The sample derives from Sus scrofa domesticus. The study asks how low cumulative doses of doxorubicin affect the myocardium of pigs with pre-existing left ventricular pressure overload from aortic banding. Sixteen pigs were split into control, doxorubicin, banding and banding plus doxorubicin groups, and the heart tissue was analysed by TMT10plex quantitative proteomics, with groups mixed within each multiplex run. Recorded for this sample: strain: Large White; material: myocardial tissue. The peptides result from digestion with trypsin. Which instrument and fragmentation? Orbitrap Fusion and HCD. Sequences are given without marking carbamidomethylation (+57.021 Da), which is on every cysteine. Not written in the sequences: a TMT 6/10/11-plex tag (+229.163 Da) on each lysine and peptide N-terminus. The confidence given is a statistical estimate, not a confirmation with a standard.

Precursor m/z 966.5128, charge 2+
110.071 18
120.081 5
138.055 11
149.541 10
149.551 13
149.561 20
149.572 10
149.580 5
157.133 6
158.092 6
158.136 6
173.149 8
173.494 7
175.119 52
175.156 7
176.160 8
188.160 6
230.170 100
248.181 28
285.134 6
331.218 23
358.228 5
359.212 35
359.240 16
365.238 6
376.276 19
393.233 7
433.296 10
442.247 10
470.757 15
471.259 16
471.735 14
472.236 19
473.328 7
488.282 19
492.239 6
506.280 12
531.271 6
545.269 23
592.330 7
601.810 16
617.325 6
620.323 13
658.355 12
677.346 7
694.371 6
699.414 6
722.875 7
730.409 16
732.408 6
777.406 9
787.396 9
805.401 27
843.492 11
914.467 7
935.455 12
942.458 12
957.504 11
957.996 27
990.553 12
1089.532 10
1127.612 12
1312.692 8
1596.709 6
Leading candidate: EFNGQHFILEEAIR, secure, 99%
Precursor mass error: +0.3 ppm
Bond coverage: 12 of 13
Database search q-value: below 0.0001
Labelled peaks:
- y1+, 175.119
- y3+, 359.240
- y4+, 488.282
- y5+, 617.325
- y6+, 730.409
- y7+, 843.492
- y8+, 990.553
- y9+, 1127.612
- y11+, 1312.692
- b1+, 359.212
- b2+, 506.280
- b3+, 620.323
- b4+, 677.346
- b5+, 805.401
- b6+, 942.458
- b7+, 1089.532
- b7++, 545.269
- b8++, 601.810
- b9++, 658.355
- b10++, 722.875
- b11++, 787.396
- y1-NH3+, 158.092
- y4-NH3+, 471.259
- a1+, 331.218
- a3+, 592.330
- a5+, 777.406
- a6+, 914.467
- parent-H2O++, 957.504
- parent-NH3++, 957.996
- int HF, 285.134
- Imm-H, 110.071
- Imm-F, 120.081
- cleaved tag, 230.170